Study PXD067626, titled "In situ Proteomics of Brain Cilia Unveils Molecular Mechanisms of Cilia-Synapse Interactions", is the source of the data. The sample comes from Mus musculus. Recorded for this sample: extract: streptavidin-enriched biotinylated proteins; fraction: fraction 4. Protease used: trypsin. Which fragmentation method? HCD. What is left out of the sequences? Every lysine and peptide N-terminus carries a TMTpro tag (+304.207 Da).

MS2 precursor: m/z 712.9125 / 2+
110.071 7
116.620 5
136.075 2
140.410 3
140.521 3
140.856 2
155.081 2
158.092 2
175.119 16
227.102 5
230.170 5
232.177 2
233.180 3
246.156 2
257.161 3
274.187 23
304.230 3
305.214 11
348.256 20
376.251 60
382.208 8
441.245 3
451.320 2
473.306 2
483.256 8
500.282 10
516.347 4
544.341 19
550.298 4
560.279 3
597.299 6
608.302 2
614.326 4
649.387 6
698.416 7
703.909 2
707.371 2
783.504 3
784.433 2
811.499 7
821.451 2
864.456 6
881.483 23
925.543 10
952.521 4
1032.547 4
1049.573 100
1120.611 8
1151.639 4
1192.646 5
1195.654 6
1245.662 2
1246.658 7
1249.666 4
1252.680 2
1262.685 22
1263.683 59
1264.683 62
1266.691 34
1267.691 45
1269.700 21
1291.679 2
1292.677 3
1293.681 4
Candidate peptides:
* APAPGINPEVR, probability 0.99
Mods: only the fixed ones
Calculated mass: 1423.8108 Da
Error: -0.2 ppm
Explained intensity: 53%
Bonds covered: 9 of 10
Protein: Methylcrotonoyl-CoA carboxylase subunit alpha, mitochondrial (Mccc1, Q99MR8)
Protein positions: 285-295
Organism: Mus musculus
Neutral mass: 1423.810 Da
Termini: one end was not made by the enzyme
Residues the ladder does not order: P8-E9
Assignments:
155.081 int(PG)
158.092 y1-17
175.119 y1
227.102 int(PE)
257.161 y2-17
274.187 y2
305.214 tag ion
348.256 a1
376.251 b1
382.208 int(PGIN)
441.245 y8^2
473.306 b2
483.256 y4-17
500.282 y4
516.347 a3
544.341 b3
550.298 int(PAPGIN)
597.299 y5-17
608.302 int(PGINPE)
614.326 y5
698.416 b5
703.909 prec-18^2
783.504 a6
784.433 y7
811.499 b6
864.456 y8-17
881.483 y8
925.543 b7
952.521 y9
1032.547 y10-17
1049.573 y10
1151.639 b9